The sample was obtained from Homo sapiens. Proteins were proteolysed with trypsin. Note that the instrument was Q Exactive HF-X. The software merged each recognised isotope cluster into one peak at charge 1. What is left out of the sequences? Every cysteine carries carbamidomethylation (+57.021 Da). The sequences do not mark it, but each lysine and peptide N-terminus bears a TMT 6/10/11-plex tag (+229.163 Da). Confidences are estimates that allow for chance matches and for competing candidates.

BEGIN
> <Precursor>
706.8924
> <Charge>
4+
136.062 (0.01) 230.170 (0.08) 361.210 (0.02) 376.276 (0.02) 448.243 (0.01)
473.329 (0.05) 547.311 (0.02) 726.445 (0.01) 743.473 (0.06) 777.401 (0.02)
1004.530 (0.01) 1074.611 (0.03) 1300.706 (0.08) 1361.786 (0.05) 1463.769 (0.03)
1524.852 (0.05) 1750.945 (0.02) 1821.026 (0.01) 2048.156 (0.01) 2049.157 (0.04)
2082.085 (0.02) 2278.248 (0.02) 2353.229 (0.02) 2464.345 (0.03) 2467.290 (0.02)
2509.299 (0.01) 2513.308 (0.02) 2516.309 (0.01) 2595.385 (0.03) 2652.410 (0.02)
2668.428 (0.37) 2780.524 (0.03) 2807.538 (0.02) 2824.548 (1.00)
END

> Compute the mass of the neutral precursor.
2823.540 Da [(m/z − 1.00728) × 4].

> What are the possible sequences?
{"MSVTEGGIKYPETTEGGRPK": 0.99}

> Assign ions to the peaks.
376.276 -> y1 | 473.329 -> y2 | 743.473 -> y5 | 1074.611 -> y8 | 1300.706 -> y10 | 1463.769 -> y11 | 1821.026 -> y12 | 2048.156 -> y15 | 2278.248 -> y17 | 2464.345 -> y19 | 361.210 -> b1 | 448.243 -> b2 | 547.311 -> b3 | 777.401 -> b5 | 1004.530 -> b8 | 1361.786 -> b9 | 1524.852 -> b10 | 1750.945 -> b12 | 2082.085 -> b15 | 726.445 -> y5-NH3 | 2824.548 -> precursor | 230.170 -> cleaved tag